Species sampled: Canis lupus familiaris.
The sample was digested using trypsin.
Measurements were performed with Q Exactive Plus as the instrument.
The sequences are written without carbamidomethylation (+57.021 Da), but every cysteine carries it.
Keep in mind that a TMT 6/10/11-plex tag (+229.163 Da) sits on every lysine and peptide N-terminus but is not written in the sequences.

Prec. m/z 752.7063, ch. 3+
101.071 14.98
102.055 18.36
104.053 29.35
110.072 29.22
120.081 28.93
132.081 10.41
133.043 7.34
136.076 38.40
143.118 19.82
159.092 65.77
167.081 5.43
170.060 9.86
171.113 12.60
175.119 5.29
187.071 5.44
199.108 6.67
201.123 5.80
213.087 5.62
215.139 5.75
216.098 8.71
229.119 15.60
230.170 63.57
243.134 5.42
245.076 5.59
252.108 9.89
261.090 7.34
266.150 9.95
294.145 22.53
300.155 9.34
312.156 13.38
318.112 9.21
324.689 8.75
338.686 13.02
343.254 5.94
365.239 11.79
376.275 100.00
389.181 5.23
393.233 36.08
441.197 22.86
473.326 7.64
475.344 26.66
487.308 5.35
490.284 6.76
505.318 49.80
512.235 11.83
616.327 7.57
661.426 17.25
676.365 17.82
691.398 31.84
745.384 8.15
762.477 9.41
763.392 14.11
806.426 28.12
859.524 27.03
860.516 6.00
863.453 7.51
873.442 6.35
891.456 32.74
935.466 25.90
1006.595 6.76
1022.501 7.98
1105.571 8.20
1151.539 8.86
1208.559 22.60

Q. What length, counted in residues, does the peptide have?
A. Residue count: 14.

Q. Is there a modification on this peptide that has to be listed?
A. None to report.

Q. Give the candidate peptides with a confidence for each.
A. YPWSQMEGIEDWEK (prob. 99%)

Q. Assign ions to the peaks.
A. {"imm. Q": 101.071, "imm. E": 102.055, "imm. M": 104.053, "imm. Y": 136.076, "internal GI-28": 143.118, "imm. W": 159.092, "internal GI": 171.113, "internal EG": 187.071, "internal IE-28": 215.139, "internal SQ": 216.098, "cleaved tag": 230.170, "internal IE": 243.134, "internal ED": 245.076, "internal ME": 261.090, "internal EGI": 300.155, "internal MEG": 318.112, "a1": 365.239, "y1": 376.275, "b1": 393.233, "y2-18": 487.308, "b2": 490.284, "y2": 505.318, "b3": 676.365, "y3": 691.398, "b4-18": 745.384, "b4": 763.392, "y4": 806.426, "b5-18": 873.442, "b5": 891.456, "y5": 935.466, "b6": 1022.501, "y7": 1105.571, "b7": 1151.539, "b8": 1208.559}

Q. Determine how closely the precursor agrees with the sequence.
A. The calculated m/z is 752.7064, so the error is -0.2 ppm.

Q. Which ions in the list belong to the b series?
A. b1, b2, b3, b4, b5, b6, b7 and b8.